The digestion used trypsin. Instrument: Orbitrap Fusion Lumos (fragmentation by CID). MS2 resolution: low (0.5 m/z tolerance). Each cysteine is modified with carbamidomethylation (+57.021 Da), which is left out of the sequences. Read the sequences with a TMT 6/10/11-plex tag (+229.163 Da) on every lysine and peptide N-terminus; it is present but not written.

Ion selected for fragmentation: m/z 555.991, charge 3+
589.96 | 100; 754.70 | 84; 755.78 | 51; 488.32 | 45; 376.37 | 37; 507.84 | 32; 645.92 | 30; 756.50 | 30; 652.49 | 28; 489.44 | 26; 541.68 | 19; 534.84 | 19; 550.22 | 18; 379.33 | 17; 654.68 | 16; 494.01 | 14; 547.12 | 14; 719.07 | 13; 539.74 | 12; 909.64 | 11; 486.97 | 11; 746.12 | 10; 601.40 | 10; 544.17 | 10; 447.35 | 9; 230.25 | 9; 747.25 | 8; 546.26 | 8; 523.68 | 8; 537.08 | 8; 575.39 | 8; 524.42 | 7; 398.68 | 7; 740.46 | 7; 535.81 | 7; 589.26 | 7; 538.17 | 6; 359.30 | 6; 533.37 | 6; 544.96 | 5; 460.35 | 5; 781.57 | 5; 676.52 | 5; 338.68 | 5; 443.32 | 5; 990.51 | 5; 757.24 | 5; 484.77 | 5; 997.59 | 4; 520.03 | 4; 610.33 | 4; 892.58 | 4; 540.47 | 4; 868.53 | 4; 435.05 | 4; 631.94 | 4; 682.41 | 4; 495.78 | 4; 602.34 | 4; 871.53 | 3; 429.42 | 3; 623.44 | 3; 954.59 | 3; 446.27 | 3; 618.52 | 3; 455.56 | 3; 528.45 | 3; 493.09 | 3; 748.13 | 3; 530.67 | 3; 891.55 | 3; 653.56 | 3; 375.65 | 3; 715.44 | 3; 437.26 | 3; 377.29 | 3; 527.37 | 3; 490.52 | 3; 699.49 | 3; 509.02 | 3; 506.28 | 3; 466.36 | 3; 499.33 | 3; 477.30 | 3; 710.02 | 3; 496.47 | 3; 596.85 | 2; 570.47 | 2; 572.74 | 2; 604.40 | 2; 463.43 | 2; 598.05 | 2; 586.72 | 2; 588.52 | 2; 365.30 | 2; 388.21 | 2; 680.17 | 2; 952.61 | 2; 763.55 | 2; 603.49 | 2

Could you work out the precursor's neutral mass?
1664.951 Da, which is the difference m/z − 1.00728 multiplied by 3.

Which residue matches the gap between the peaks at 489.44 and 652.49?
The spacing comes out at 163.05. That corresponds to tyrosine (Y), residue mass 163.06.

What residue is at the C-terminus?
Lysine [K].

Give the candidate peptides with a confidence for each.
1) EEIRQEYLK [0.99]

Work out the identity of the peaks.
y7(2+) 589.96 | b2 488.32 | y1 376.37 | b6(2+) 507.84 | b8(2+) 645.92 | y3 652.49 | y2 489.44 | p-H2O(3+) 550.22 | b4(2+) 379.33 | y8(2+) 654.68 | y5 909.64 | b3 601.40 | a2 460.35 | y4 781.57 | b3 isotope 602.34 | y3 isotope 653.56 | y1 isotope 377.29 | y2 isotope 490.52

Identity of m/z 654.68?
Ion y8(2+) is the peak at m/z 654.68: the last 8 residues (EIRQEYLK), charge 2+.

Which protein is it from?
Kinesin-like protein KIF18A (KIF18A, Q8NI77), residues 434 to 442.

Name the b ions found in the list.
b2, b3, b4, b6 and b8.